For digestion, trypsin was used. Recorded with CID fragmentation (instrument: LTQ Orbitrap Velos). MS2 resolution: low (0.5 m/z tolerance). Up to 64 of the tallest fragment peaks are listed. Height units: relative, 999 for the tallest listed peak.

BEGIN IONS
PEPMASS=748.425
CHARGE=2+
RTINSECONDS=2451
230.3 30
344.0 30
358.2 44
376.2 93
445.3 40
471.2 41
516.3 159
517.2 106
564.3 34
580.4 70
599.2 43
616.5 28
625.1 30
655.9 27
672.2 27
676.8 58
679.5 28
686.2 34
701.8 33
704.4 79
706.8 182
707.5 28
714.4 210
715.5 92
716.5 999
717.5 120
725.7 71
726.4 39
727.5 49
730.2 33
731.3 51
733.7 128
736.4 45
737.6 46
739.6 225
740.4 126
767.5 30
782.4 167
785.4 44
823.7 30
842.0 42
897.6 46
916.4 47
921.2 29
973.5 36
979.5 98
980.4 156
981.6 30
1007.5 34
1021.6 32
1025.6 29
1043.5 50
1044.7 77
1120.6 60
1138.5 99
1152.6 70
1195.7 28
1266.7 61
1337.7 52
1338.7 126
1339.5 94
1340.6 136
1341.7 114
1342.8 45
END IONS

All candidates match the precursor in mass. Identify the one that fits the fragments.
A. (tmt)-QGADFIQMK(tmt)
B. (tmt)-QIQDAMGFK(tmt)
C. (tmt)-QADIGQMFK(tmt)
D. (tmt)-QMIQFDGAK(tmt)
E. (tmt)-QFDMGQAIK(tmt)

(tmt)-QIQDAMGFK(tmt), listed as B. Matched b and y ion counts: 4 for A, 14 for B, 8 for C, 6 for D and 5 for E.

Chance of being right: 99%
Labelled peaks:
m/z 376.2: y1
m/z 471.2: b2
m/z 580.4: y3
m/z 714.4: b4
m/z 715.5: b4 iso1
m/z 739.6: parent-H2O 2+
m/z 767.5: b5-H2O
m/z 782.4: y5
m/z 785.4: b5
m/z 897.6: y6
m/z 916.4: b6
m/z 973.5: b7
m/z 1007.5: y7-H2O
m/z 1025.6: y7
m/z 1138.5: y8